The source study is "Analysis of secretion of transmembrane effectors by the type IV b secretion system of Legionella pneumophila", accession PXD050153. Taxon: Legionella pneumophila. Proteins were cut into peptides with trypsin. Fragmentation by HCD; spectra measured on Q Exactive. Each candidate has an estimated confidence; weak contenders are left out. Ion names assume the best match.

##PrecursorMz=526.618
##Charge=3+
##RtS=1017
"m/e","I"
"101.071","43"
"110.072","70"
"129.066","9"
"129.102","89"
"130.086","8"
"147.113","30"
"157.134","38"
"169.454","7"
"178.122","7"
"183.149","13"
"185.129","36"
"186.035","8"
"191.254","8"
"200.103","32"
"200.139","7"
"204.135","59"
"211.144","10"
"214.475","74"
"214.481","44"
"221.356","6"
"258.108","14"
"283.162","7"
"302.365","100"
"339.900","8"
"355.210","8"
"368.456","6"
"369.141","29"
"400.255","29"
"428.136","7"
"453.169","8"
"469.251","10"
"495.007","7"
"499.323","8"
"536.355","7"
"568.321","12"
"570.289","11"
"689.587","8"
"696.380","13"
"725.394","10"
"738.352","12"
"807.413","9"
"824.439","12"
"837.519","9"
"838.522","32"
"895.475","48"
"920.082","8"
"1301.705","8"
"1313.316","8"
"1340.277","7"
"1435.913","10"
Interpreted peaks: 101.071 is immonium Q, 110.072 is immonium H, 129.102 is y1-H2O, 130.086 is y1-NH3, 147.113 is y1, 157.134 is a2, 185.129 is b2, 200.139 is y2-H2O, 355.210 is y3, 469.251 is y4, 568.321 is y5, 570.289 is b5, 696.380 is y6, 807.413 is y7-NH3, 824.439 is y7, 895.475 is y8
Top candidate: LAQEQIAQQVNHAK
Estimated probability: 0.99
Modified residues: none
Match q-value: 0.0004
From protein: ATP synthase subunit b (atpF, Q5ZR97)
Measured neutral mass: 1576.832 Da